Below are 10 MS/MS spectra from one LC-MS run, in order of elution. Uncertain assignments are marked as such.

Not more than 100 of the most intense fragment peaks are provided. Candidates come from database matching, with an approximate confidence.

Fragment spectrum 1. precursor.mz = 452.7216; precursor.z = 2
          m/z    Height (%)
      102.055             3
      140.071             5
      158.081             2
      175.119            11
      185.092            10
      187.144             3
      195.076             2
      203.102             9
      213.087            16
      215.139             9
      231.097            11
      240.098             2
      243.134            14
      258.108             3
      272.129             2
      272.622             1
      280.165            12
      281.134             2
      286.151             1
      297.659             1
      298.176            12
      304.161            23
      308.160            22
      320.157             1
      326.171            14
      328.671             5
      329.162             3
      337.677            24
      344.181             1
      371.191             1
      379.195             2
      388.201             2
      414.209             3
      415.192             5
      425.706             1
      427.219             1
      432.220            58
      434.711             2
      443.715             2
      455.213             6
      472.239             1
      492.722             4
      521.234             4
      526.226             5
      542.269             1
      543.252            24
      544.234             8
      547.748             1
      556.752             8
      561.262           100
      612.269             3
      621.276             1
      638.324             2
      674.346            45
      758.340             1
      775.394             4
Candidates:
#1 ETIEQER: secure, 99%
Molecular formula: C36H61N11O16
Matched intensity: 80%
Stretches of unproven order: none
Identified fragments:
ion	m/z
y4	561.262
y3	432.220
y5	674.346
y5^2	337.677
y4-18	543.252
y2	304.161
b2-18	213.087
b3-18	326.171
IE internal	243.134
y1	175.119
b2	231.097
a2	203.102
TI internal	215.139
y4-17	544.234
b4-18	455.213
y3-17	415.192
y5-18^2	328.671
y6	775.394
EQ internal	258.108
y5-17^2	329.162
y3-18	414.209
TI-28 internal	187.144
a1	102.055
y6^2	388.201
y4-18^2	272.129
EQ-18 internal	240.098
y4^2	281.134
y6-18^2	379.195
parent-18^2	443.715
b3	344.181
y2-18	286.151
y4-17^2	272.622
TIEQ internal	472.239
IEQ internal	371.191

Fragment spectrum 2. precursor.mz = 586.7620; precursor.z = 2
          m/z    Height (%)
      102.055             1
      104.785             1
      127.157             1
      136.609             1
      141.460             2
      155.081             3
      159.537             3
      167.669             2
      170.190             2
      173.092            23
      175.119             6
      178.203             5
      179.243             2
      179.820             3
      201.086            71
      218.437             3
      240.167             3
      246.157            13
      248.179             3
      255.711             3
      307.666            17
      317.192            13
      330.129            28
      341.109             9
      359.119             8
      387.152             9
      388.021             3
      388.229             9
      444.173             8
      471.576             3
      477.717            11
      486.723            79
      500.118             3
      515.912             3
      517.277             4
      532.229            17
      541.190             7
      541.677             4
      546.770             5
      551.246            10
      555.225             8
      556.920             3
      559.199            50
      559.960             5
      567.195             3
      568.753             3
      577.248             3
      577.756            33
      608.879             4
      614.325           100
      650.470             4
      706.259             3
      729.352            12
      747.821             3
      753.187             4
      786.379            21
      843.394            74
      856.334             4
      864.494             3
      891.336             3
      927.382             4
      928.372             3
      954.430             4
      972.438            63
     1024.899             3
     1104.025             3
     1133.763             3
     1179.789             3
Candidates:
#1 AEEGGDPEAAAR: secure, 99%
Molecular formula: C46H73N15O21
Matched intensity: 82%
Stretches of unproven order: none
Identified fragments:
ion	m/z
y6	614.325
y10^2	486.723
y9	843.394
b2	201.086
y10	972.438
b6	559.199
parent-18^2	577.756
b3	330.129
a2	173.092
y8	786.379
y6^2	307.666
y3	317.192
y2	246.157
y7	729.352
y10-18^2	477.717
y11^2	551.246
y4	388.229
b4	387.152
b5	444.173
EGGD internal	359.119
b6-18	541.190
y1	175.119
b10	927.382
y5	517.277
y10-18	954.430
b9	856.334
imm E	102.055

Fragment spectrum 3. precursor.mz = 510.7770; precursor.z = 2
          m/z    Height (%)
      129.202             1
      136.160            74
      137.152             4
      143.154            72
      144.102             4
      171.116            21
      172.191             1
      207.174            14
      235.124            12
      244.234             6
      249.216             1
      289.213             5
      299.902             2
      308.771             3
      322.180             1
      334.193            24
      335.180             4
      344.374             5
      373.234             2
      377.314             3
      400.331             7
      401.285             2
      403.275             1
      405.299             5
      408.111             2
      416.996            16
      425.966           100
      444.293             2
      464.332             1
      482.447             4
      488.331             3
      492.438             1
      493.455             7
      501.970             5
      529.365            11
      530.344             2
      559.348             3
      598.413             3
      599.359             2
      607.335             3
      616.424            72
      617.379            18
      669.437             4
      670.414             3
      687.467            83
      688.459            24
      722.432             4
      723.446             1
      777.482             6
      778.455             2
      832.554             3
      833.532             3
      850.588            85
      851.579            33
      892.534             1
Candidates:
#1 GIYASERPK: uncertain, 60%
Identified fragments:
ion	m/z
b2	171.116

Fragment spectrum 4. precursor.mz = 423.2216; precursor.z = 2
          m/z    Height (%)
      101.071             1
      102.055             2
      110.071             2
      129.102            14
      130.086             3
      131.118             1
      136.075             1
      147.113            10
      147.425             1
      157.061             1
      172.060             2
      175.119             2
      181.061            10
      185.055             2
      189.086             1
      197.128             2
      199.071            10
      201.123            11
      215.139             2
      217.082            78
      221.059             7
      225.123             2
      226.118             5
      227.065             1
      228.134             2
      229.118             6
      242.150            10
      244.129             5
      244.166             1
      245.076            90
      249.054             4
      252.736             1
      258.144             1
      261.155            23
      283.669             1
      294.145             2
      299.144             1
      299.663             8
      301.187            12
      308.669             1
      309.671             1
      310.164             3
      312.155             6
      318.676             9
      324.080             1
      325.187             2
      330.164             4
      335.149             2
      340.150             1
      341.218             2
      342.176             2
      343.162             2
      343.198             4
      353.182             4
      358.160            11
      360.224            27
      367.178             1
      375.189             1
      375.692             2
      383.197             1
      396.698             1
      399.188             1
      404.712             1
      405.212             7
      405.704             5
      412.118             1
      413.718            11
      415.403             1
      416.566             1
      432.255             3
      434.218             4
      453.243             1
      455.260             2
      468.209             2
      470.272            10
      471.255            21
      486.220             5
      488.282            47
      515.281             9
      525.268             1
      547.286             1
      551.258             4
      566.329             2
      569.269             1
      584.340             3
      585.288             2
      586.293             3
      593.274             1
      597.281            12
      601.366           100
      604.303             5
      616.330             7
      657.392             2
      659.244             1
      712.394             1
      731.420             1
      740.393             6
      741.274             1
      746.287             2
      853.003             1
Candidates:
#1 DEIQVNK: secure, 98%
Molecular formula: C35H60N10O14
Matched intensity: 69%
Stretches of unproven order: D1-E2
Identified fragments:
ion	m/z
y5	601.366
b2	245.076
a2	217.082
y4	488.282
y3	360.224
y2	261.155
y4-17	471.255
y1-18	129.102
y5^2	301.187
b3	358.160
IQ internal	242.150
y4-18	470.272
y1	147.113
b4	486.220
y2-17	244.129
a3	330.164
y3-17	343.198
y5-17	584.340
y1-17	130.086
IQV internal	341.218
QVN internal	342.176
imm E	102.055
IQVN internal	455.260
b4-18	468.209
b5	585.288
QV internal	228.134
b3-18	340.150
y6-18	712.394
imm Q	101.071
b2-18	227.065

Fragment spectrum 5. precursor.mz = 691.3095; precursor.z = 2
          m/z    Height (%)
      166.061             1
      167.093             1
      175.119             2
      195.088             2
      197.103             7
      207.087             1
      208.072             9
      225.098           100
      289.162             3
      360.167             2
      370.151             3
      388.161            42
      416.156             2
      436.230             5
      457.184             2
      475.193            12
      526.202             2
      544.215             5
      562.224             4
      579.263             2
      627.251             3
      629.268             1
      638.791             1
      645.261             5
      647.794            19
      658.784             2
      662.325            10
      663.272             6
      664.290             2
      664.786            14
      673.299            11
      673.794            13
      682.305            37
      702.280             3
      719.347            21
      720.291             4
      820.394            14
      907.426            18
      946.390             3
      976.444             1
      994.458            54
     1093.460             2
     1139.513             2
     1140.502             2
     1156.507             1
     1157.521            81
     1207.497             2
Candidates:
#1 SHYSSTGPEFNR: secure, 99%
Molecular formula: C59H84N18O21
Matched intensity: 88%
Stretches of unproven order: P8-E9
Identified fragments:
ion	m/z
b2	225.098
y10	1157.521
y9	994.458
b3	388.161
parent-18^2	682.305
y6	719.347
y11^2	647.794
y8	907.426
y7	820.394
b4	475.193
y5	662.325
a2	197.103
b6	663.272
b6-18	645.261
b5-18	544.215
y3	436.230
b5	562.224
b7	720.291
b9	946.390
b7-18	702.280
b3-18	370.151
y2	289.162
y1	175.119
y10-18	1139.513
a3	360.167
b10	1093.460
y10^2	579.263
y10-17	1140.502
b4-18	457.184
b11	1207.497
y9-18	976.444
b2-18	207.087
y11-18^2	638.791

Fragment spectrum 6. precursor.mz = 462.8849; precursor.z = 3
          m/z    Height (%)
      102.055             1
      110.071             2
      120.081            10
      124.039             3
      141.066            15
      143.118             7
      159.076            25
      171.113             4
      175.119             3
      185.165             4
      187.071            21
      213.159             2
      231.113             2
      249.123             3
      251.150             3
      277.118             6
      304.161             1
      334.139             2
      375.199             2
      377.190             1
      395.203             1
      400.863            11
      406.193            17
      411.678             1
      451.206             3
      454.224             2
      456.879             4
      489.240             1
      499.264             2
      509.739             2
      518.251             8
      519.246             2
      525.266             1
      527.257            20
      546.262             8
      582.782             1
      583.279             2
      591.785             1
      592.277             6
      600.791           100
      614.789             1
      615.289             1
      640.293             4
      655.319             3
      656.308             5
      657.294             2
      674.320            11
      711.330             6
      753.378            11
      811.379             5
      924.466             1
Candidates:
#1 GEFELHQGNAER: secure, 99%
Molecular formula: C58H87N19O21
Matched intensity: 78%
Stretches of unproven order: G1-E2
Identified fragments:
ion	m/z
y10^2	600.791
a2	159.076
b2	187.071
y9^2	527.257
y7^2	406.193
y6	674.320
y10^3	400.863
imm F	120.081
y9-18^2	518.251
y5	546.262
EF internal	277.118
y10-17^2	592.277
y7	811.379
y6-18	656.308
parent-18^3	456.879
EF-28 internal	249.123
LH internal	251.150
y1	175.119
y8-17^2	454.224
y3	375.199
imm H	110.071
EFEL internal	519.246
y6-17	657.294
b3	334.139
y8	924.466
y2	304.161
y4	489.240
y10-18^2	591.785
imm E	102.055

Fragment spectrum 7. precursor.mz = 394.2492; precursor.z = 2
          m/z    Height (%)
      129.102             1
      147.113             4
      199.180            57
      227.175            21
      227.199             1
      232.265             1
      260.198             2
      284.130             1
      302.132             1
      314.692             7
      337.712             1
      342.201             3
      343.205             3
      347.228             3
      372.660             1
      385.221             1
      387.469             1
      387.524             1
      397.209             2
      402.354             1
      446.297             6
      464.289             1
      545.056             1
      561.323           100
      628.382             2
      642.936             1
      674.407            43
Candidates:
#1 IIDVSIK: secure, 99%
Molecular formula: C36H66N8O11
Matched intensity: 89%
Stretches of unproven order: none
Identified fragments:
ion	m/z
y5	561.323
a2	199.180
y6	674.407
b2	227.175
y4	446.297
y1	147.113
y3	347.228
b3	342.201
y2	260.198
DVS internal	302.132
y1-18	129.102

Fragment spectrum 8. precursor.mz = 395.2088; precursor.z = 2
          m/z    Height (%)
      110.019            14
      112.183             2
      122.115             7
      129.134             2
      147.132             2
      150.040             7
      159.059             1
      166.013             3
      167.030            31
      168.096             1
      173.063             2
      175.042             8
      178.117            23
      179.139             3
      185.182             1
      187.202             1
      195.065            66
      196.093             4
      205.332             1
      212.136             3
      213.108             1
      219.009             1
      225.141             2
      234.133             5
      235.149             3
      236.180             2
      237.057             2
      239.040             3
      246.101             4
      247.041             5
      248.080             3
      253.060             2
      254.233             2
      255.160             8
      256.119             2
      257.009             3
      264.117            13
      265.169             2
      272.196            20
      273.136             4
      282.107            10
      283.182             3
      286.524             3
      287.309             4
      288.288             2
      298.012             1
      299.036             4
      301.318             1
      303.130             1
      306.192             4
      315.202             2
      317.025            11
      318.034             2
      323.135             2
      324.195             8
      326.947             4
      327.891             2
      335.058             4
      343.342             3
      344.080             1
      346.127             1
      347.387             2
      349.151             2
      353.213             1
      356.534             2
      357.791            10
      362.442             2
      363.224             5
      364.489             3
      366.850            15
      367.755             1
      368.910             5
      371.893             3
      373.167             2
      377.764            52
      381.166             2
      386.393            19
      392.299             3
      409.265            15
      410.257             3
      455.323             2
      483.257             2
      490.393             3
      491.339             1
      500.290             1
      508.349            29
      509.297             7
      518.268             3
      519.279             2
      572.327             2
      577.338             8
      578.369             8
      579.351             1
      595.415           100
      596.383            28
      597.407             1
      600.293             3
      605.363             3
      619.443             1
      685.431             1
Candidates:
#1 GHSVHPR: uncertain, 60%
Identified fragments: none

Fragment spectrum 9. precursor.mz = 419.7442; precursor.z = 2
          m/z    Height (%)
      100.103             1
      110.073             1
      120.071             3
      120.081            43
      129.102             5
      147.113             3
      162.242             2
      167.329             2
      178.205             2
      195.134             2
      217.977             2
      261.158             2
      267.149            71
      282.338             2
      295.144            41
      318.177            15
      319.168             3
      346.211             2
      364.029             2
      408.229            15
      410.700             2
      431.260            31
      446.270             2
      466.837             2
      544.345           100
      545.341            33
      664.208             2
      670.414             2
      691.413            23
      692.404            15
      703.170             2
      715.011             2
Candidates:
#1 FFLLGNK: secure, 99%
Molecular formula: C42H63N9O9
Matched intensity: 80%
Stretches of unproven order: none
Identified fragments:
ion	m/z
y5	544.345
a2	267.149
imm F	120.081
b2	295.144
y4	431.260
y6	691.413
y3	318.177
b3	408.229
y1-18	129.102
y1	147.113
y2	261.158
y6^2	346.211

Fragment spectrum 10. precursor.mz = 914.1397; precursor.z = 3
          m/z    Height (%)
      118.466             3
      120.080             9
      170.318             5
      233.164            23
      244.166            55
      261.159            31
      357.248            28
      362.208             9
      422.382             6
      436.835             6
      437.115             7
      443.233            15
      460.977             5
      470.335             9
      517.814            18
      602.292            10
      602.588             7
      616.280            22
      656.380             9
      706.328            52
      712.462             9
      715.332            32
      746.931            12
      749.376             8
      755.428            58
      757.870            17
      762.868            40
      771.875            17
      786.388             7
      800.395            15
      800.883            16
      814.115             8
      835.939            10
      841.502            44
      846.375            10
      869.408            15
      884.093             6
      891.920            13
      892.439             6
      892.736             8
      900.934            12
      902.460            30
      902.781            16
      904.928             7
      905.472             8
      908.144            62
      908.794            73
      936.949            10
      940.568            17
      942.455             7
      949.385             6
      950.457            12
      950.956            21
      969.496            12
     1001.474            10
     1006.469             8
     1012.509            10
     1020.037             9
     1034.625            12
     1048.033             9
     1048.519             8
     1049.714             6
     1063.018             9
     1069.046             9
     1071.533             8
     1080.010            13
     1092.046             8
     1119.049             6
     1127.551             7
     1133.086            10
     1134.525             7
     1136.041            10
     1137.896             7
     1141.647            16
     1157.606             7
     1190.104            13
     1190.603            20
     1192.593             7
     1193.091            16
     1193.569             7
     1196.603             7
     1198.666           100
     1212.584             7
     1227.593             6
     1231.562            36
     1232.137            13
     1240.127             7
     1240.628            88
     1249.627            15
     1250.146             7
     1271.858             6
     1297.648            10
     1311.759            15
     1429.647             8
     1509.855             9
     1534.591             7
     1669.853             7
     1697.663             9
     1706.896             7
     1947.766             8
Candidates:
#1 FLTNEVVHMC[Carbamidomethyl]PTIGSNVEEIILPK: secure, 99%
Molecular formula: C122H198N30O37S2
Matched intensity: 64%
Stretches of unproven order: F1-L2, E5-V7, H8-M9, P11-T12, S15-N16, E19-I20
Identified fragments:
ion	m/z
y11	1198.666
y22^2	1240.628
parent-18^3	908.144
y14^2	755.428
y2	244.166
b12-18^2	706.328
y7	841.502
b13-18^2	762.868
b10	1231.562
b12^2	715.332
b2	261.159
y3	357.248
a2	233.164
b10^2	616.280
b17^2+i	950.956
y21^2+i	1190.603
b13^2	771.875
y8	940.568
b21^2+i	1193.091
y10	1141.647
b14^2	800.395
y12	1311.759
y21^2	1190.104
y22-17^2	1232.137
b16-18^2	891.920
b17^2	950.457
y17^2	969.496
b16^2	900.934
b20^2	1136.041
y20^2	1133.086
b23^2	1297.648
y14	1509.855
y6	712.462
b3	362.208
y12^2	656.380
y4	470.335
imm F	120.080
b18-17^2	1006.469
b12	1429.647
b9	1071.533
b21^2	1192.593
y15	1669.853
b22-18^2	1240.127
b7-17	786.388
y16-17^2	892.439

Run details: Sample details: run type: standard. Frag. method: HCD. Material: synthetic peptides.